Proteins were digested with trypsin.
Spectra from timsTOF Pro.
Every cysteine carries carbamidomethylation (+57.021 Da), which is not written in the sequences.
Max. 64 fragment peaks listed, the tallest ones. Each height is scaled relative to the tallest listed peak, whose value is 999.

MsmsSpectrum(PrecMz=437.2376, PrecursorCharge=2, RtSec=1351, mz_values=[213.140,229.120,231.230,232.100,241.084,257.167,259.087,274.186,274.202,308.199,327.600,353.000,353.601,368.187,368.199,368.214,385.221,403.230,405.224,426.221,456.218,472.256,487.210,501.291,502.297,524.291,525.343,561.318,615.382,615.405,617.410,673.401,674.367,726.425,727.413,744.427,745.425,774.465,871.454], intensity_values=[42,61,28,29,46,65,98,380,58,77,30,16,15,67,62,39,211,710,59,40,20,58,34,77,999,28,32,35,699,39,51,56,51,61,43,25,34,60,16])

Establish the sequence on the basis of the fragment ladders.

The precursor ion at m/z 437.2376 carries charge 2+, so its neutral mass is 872.461 Da.

y series, C-terminal end first, starting from the mass of water plus a proton (19.018):
y2 274.186: +255.168 = a mass that would fit R + V
y3 403.230: +129.044 = E
y4 502.297: +99.067 = V
y5 615.382: +113.085 = L/I
y6 744.427: +129.045 = E
Subtract the last y ion from the whole peptide (MH+): 129.04 = E

These steps get as far as EELVE<gap 255.168>, leaving the gaps open. L stands for leucine or isoleucine, which have the same mass.

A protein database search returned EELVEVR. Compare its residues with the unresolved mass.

255.168 = VR (calculated 255.170)
The whole peptide comes to 872.460 Da, against 872.461 measured.

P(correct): 99%
Peak assignments: 229.120: int. VE; 241.084: b2-H2O; 274.186: y2; 308.199: y5^2+; 385.221: y3-H2O; 403.230: y3; 502.297: y4; 615.382: y5; 744.427: y6